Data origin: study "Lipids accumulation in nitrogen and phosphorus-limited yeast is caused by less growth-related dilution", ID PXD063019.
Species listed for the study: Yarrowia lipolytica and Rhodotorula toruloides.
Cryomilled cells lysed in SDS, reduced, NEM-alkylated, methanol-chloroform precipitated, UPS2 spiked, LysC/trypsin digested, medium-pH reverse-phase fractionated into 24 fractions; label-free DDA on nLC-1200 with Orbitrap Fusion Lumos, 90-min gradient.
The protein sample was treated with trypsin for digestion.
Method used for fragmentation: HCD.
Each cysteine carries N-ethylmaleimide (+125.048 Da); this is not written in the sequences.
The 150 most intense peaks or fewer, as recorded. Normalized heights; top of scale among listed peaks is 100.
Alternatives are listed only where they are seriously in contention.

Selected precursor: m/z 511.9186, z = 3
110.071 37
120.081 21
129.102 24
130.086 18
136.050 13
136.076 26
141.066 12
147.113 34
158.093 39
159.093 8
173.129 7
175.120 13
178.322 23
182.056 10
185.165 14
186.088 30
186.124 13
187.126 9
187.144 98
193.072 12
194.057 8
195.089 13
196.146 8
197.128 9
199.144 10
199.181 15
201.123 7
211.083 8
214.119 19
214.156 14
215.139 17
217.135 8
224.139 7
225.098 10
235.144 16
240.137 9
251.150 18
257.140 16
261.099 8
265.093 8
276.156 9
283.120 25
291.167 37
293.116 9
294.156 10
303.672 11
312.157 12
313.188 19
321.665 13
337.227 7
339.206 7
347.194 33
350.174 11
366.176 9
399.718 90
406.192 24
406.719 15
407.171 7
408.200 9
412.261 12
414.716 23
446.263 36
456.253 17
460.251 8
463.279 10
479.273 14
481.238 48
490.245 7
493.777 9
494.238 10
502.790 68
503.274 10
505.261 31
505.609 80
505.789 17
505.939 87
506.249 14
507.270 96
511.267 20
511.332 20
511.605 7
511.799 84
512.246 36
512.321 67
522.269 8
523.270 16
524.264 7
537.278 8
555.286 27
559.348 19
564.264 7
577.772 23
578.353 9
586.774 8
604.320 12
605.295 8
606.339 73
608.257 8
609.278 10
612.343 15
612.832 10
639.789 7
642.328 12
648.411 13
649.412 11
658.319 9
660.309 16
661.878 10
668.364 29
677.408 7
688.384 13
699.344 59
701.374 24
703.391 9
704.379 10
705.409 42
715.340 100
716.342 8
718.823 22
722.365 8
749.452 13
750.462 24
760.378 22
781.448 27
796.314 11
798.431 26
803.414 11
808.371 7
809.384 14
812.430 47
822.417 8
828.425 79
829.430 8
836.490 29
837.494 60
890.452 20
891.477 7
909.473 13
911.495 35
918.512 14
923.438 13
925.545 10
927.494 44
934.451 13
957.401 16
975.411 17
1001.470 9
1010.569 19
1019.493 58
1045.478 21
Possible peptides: {"TIFH(ox)ESDELVAEK": "75%"}
Observed mass: 1532.734 Da
Fragment assignments:
y1	147.113
y2	276.156
y3	347.194
y4	446.263
y5	559.348
y6	688.384
y7	803.414
y8	890.452
y9	1019.493
y10++	586.774
y11++	660.309
b2	215.139
b6++	366.176
b8	975.411
y1-H2O	129.102
y1-NH3	130.086
y9-H2O	1001.470
y10-H2O++	577.772
b2-H2O	197.128
b8-H2O	957.401
a2	187.144
prec-NH3+++	506.249
imm(H)	110.071
imm(F)	120.081